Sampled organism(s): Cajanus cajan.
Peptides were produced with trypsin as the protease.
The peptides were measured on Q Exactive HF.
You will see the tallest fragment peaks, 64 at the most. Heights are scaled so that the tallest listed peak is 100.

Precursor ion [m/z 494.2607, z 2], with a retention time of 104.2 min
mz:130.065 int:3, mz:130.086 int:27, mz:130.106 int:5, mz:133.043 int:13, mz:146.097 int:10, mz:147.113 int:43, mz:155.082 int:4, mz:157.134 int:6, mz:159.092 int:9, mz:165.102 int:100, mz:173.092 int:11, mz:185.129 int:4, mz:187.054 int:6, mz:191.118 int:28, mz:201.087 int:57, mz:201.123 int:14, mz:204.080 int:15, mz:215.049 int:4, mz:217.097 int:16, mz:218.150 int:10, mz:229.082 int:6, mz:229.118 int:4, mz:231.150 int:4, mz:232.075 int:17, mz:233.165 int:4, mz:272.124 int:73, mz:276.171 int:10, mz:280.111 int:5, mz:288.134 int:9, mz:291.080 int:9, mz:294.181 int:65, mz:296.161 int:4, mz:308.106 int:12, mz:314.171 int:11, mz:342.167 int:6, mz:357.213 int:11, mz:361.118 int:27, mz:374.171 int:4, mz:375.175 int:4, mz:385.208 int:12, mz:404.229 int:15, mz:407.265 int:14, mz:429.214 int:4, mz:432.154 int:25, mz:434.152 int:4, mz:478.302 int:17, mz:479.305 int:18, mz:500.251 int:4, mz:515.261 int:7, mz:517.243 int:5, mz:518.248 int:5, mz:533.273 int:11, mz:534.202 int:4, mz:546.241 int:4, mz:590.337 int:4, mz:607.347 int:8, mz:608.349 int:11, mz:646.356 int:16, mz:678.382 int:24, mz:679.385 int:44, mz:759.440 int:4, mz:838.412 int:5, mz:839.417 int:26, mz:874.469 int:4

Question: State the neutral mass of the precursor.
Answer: The expression (m/z − 1.00728) × 2 evaluates to 986.507 Da.

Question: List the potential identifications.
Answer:
* (ac)-ADLLEWAK, 99%

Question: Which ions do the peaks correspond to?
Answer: y1 at 147.11; y2 at 218.15; y3 at 404.23; y4 at 533.27; y5 at 646.36; y6 at 759.44; y7 at 874.47; b2 at 229.08; b3 at 342.17; y1-NH3 at 130.09; y2-NH3 at 201.12; y4-H2O at 515.26; a2 at 201.09; a3 at 314.17; LEW internal at 429.21; LEWA internal at 500.25; immonium W at 159.09

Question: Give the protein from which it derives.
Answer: lactoylglutathione lyase (KK1_004543, A0A151SU07), residues 2 to 9.

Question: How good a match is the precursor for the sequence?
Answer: The m/z should be 494.2609 in theory, so the error is -0.5 ppm.

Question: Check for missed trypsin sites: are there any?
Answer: Missed cleavages: none.

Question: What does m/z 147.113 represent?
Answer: m/z 147.113 = y1; the last residue (K), charge 1+.